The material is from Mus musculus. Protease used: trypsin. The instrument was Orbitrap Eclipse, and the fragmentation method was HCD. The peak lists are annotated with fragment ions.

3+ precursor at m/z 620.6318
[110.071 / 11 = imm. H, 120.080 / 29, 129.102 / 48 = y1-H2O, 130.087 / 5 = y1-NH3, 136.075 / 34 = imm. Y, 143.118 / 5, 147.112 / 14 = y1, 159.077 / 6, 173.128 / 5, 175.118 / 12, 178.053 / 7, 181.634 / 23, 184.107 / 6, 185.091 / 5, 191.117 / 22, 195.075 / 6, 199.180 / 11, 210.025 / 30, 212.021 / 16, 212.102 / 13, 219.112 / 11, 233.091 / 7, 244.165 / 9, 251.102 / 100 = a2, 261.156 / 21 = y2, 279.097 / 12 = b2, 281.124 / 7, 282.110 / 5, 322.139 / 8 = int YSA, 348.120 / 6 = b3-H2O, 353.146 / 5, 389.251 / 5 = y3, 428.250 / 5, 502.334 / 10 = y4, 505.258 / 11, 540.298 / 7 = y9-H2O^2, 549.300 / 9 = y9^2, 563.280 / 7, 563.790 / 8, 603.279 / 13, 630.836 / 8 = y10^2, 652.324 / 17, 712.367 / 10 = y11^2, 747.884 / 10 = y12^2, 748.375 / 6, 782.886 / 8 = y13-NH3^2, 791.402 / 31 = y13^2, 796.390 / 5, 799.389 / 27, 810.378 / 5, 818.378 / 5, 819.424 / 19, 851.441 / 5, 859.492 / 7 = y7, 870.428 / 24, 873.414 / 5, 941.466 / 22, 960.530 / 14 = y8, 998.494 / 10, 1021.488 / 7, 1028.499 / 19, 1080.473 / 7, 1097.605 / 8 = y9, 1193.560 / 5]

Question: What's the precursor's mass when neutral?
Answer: Multiplying (m/z − 1.00728) by 3 gives a neutral mass of 1858.874 Da.

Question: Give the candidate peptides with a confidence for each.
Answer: DYSAYYHTIEDLKNK
How sure: near certain